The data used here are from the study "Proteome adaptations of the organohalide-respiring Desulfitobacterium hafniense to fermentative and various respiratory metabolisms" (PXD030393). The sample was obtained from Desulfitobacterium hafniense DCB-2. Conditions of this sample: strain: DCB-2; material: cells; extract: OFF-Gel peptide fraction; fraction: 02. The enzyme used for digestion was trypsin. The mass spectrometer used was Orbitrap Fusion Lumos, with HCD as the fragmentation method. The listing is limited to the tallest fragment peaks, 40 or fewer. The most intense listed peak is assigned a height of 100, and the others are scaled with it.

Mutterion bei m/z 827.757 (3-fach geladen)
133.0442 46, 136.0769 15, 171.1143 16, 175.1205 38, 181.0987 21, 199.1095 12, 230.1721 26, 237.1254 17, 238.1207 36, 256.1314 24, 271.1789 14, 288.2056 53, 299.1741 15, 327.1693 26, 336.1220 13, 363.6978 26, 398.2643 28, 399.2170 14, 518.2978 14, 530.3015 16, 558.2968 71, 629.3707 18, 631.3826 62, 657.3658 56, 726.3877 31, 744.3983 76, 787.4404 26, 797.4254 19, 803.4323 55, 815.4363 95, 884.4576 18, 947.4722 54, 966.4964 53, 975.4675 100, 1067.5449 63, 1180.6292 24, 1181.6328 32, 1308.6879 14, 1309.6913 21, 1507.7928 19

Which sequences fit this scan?
1. [TMT6plex]-PAC[Carbamidomethyl]VSAC[Carbamidomethyl]PTGALTYGDITELR - 0.99

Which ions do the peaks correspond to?
b7 (975.4675), b6 (815.4363), b5 (744.3983), b3 (558.2968), y9 (1067.5449), y5 (631.3826), b4 (657.3658), y7 (803.4323), a7 (947.4722), y8 (966.4964), y2 (288.2056), imm. C(cam) (133.0442), y1 (175.1205), internal PTG-18 (238.1207), y10 iso1 (1181.6328), b5-18 (726.3877), b2 (398.2643), intact tag (230.1721), internal PTGA (327.1693), a6 (787.4404), internal PTG (256.1314), y10 (1180.6292), y12 iso1 (1309.6913), internal PT-18 (181.0987), b6-18 (797.4254), a4 (629.3707), internal PT-28 (171.1143), a3 (530.3015), imm. Y (136.0769), y12 (1308.6879), y4 (518.2978), y2-17 (271.1789), internal YGD (336.1220), internal PT (199.1095)

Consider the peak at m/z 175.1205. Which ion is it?
m/z: 175.1205 | Ion: y1 | Description: the last residue (R), charge 1+

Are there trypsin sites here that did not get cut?
No.